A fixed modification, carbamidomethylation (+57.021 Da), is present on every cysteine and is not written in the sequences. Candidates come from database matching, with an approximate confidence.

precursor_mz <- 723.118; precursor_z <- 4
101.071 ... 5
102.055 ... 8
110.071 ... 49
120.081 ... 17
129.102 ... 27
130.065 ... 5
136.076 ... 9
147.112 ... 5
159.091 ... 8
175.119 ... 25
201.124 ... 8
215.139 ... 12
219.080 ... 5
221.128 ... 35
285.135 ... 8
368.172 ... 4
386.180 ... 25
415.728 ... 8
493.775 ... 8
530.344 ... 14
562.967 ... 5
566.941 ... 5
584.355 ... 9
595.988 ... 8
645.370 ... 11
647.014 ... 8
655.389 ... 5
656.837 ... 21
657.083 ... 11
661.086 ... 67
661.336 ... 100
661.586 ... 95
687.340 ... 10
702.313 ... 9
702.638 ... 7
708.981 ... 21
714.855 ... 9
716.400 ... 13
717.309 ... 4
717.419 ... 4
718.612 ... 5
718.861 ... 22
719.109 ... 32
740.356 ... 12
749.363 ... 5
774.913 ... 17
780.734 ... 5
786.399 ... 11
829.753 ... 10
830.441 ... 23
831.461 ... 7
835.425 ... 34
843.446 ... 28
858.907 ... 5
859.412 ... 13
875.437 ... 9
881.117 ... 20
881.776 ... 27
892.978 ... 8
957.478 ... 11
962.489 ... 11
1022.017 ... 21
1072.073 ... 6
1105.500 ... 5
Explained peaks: imm(Q) at 101.071 | imm(E) at 102.055 | imm(H) at 110.071 | imm(F) at 120.081 | y1 at 175.119 | a2 at 221.128 | b3-H2O at 368.172 | b3 at 386.180 | y7^2 at 415.728 | y4 at 530.344 | y5 at 645.370 | y22^4 at 661.086 | y22^4 iso1 at 661.336 | y22^4 iso2 at 661.586 | b17^3 at 687.340 | y6 at 716.400 | p-H2O^4 at 718.612 | p-NH3^4 at 718.861 | p-NH3^4 iso1 at 719.109 | y13^2 at 774.913 | y20^3 at 786.399 | y7 at 830.441 | y21^3 at 835.425 | y14^2 at 843.446 | y22^3 at 881.117 | y15^2 at 892.978 | y17^2 at 1022.017 | b9 at 1105.500
Best match: TFHFNTVEEVHSRFQSLNADINKR - firm, 99%
Mods: none; Calculated mass: 2888.4318 Da; Intensity explained: 68%; Cleavages seen: 12 of 23; Observed mass: 2888.443 Da; Order not fixed by the main ion series: T1-F2, N5-V7, S12-L17, I21-K23

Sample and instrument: Origin (species): Homo sapiens. Proteins were proteolysed with trypsin. Dissociation method: HCD.